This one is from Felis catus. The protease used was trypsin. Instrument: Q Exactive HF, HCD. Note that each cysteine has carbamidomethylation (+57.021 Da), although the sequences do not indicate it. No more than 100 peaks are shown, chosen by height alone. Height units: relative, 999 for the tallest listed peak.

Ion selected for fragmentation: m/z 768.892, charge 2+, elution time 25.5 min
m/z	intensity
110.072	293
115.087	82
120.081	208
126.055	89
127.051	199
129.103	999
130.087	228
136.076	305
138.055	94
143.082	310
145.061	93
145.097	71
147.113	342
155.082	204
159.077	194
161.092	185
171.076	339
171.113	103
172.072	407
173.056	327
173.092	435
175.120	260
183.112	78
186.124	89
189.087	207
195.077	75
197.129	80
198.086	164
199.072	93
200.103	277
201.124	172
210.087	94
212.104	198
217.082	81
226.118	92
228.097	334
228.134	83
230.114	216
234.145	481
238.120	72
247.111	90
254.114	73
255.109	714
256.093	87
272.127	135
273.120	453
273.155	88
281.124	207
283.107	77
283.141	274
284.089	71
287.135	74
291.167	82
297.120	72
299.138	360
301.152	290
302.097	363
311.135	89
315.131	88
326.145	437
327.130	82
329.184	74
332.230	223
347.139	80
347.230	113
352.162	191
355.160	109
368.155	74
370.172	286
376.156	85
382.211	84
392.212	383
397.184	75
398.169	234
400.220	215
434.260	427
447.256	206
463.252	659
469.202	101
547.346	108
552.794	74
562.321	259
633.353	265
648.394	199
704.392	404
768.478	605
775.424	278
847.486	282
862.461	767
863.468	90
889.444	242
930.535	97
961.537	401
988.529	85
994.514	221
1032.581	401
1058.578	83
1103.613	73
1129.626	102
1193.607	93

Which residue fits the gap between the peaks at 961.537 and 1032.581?
The separation is 71.044, consistent with alanine (A) at residue mass 71.037.

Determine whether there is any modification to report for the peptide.
None.

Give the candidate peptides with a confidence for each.
TSTGSAAVSAAAVATGSK
Conf.: 99%

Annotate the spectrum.
129.103	y1-H2O
130.087	y1-NH3
147.113	y1
161.092	a2
171.076	b2-H2O
189.087	b2
212.104	int SAA-H2O
230.114	int SAA
234.145	y2
272.127	b3-H2O
273.155	y3-H2O
287.135	int GSAA
291.167	y3
301.152	int SAAA
329.184	int SAAV
392.212	y4
463.252	y5
562.321	y6
633.353	y7
704.392	y8
775.424	y9
862.461	y10
863.468	y10 M+1
961.537	y11
1032.581	y12
1103.613	y13

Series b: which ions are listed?
b2.